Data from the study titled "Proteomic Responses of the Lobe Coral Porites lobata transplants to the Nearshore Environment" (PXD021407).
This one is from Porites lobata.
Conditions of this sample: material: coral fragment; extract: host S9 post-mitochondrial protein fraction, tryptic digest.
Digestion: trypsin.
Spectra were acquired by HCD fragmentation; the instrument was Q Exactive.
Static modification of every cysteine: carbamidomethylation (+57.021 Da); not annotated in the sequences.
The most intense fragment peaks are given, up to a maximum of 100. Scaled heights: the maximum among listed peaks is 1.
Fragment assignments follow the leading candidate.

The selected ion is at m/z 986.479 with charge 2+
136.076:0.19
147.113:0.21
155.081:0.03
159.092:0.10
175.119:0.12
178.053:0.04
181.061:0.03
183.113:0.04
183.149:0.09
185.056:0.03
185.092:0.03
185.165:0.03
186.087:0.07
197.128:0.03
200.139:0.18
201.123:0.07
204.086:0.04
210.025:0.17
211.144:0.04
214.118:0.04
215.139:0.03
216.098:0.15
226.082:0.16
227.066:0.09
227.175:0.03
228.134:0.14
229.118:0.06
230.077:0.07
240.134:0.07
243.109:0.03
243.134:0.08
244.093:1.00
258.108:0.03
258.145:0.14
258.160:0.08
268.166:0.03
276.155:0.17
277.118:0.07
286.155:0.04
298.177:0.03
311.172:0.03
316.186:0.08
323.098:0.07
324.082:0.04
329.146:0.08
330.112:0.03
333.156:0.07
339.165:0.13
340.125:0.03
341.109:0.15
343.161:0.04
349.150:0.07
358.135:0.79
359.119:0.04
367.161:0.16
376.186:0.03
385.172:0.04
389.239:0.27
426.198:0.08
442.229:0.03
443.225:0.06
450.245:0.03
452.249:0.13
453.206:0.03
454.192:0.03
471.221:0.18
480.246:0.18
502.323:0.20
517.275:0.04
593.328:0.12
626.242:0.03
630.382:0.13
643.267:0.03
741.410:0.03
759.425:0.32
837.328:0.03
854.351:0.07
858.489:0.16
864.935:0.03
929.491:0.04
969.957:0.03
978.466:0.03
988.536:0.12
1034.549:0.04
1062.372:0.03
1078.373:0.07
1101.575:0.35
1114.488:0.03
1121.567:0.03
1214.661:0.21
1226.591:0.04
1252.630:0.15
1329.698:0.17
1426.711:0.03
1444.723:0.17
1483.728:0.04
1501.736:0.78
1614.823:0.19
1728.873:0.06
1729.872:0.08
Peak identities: y1 +K = 147.113; y2 +E = 276.155; y3 +L = 389.239; y4 +L = 502.323; y5 +Q = 630.382; y6 +E = 759.425; y7 +V = 858.489; y9 +NE = 1101.575; y10 +L = 1214.661; y11 +D = 1329.698; y12 +D = 1444.723; y13 +G = 1501.736; y14 +L = 1614.823; y15 +N = 1728.873; y15^2 = 864.935; b2 +NE = 244.093; b3 +N = 358.135; b4 +L = 471.221; b6 +GD = 643.267; y2-H2O = 258.145; y6-H2O = 741.410; y12-H2O = 1426.711; y13-H2O = 1483.728; b2-H2O = 226.082; b2-NH3 = 227.066; b3-H2O = 340.125; b3-NH3 = 341.109; b4-H2O = 453.206; b4-NH3 = 454.192; b6-NH3 = 626.242; b8-NH3 = 854.351; a2 = 216.098; a4 = 443.225; NL-CO internal = 200.139; DL-CO internal = 201.123; LE-CO internal = 215.139; LL internal = 227.175; NL internal = 228.134; DL internal = 229.118; LE internal = 243.134; EQ internal = 258.108; DLN internal = 343.161; y15+i = 1729.872
Proposed peptide: NENLGDDLNEVEQLLEK [almost certain, 99%]
Molecular formula: C82H134N22O34 | Monoisotopic mass: 1970.9433 Da | Intensity explained: 67% | Backbone bonds with an ion: 14 of 16 | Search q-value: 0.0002 | From protein: PH domain-containing protein (PLOB_00033706, A0ABN8P3D7) | Precursor neutral mass: 1970.943 Da